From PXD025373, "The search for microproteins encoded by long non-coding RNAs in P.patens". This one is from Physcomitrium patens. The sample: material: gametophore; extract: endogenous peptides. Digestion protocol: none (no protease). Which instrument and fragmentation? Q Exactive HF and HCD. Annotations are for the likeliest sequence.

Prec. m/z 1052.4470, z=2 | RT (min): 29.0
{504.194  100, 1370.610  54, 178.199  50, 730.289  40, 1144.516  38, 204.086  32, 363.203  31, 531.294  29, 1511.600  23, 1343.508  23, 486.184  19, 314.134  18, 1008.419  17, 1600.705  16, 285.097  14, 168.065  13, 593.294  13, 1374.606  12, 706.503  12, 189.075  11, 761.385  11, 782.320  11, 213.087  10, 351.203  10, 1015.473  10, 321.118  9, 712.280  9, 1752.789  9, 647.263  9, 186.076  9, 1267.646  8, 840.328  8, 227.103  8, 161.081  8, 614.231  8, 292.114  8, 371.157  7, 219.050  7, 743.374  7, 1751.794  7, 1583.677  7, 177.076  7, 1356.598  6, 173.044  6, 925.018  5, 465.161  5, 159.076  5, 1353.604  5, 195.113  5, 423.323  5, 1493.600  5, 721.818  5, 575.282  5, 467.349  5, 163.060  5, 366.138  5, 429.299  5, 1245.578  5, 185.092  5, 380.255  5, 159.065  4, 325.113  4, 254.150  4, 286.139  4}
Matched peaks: y3 +TGD = 292.114, y5 +PD = 504.194, y7 +PE = 730.289, y12 = 1343.508, y14 +PA = 1511.600, b6 = 593.294, b8 +PA = 761.385, b13 = 1374.606, b15 +PE = 1600.705, y5-18 = 486.184, y7-18 = 712.280, y14-18 = 1493.600, b2-18 = 213.087, b6-18 = 575.282, b8-18 = 743.374, b13-18 = 1356.598, PDT internal = 314.134, PPPA internal = 363.203, PDTG internal = 371.157, PPPAPA internal = 531.294, PEEEE internal = 614.231
Match: ETPPPAPAPEEEEPEPDTGD, 0.90
Mods: none
Elemental formula: C89H130N20O39
Share of listed intensity explained: 46%
Backbone bonds with an ion: 5 of 19
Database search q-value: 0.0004
Protein: Tr-type G domain-containing protein (LOC112278346, A0A2K1IAA5)
Residues: 119-138
Species: Physcomitrium patens